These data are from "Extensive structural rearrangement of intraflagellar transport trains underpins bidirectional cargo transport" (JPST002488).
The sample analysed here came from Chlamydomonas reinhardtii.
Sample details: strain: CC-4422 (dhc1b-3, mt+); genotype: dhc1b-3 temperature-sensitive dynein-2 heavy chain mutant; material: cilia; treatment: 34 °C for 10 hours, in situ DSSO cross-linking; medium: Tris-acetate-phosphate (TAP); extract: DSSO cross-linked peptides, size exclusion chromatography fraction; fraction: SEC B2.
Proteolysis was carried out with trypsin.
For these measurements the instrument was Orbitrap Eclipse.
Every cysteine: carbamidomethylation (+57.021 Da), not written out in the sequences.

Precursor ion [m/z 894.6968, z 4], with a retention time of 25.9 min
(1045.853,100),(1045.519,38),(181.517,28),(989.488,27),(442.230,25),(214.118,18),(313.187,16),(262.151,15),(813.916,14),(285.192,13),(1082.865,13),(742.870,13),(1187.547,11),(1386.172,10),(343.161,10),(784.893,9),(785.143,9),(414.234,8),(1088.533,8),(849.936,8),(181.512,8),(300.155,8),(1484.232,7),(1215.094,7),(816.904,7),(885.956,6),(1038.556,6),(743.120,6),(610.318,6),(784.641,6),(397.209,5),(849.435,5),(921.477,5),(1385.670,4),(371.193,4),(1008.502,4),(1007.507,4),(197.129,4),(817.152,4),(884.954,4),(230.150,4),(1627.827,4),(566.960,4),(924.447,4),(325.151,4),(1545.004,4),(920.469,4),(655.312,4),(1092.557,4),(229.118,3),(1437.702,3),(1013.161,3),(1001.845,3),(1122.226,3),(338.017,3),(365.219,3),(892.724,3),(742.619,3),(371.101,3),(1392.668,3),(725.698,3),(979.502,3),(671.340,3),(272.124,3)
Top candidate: AAAVEPAPVGGEVDEVASSAAAPLTKPHMSGLTSDSR
Match confidence: 0.90
Mods: none
Formula: C151H247N43O55S
Order taken from the database: P8-V9, G10-E15, V16-A17, S18-A20, P23-K26, P27-D35, S36-R37
Fragment ions:
b3	214.118
y2	262.151
a4	285.192
int AVE	300.155
b4	313.187
int VGGE	343.161
int PAPV	365.219
int AAVE	371.193
int AVEP	397.209
a5	414.234
b5	442.230
b7	610.318
y15²⁺	813.916
y16²⁺	849.435
y16²⁺ iso1	849.936
y17²⁺	884.954
y30³⁺	989.488
y20²⁺	1007.507
y31³⁺	1013.161
y32³⁺	1045.519
y32³⁺ iso1	1045.853
y33³⁺	1088.533
y22²⁺	1092.557
y11	1187.547
y28²⁺	1385.670
y28²⁺ iso1	1386.172
b15	1392.668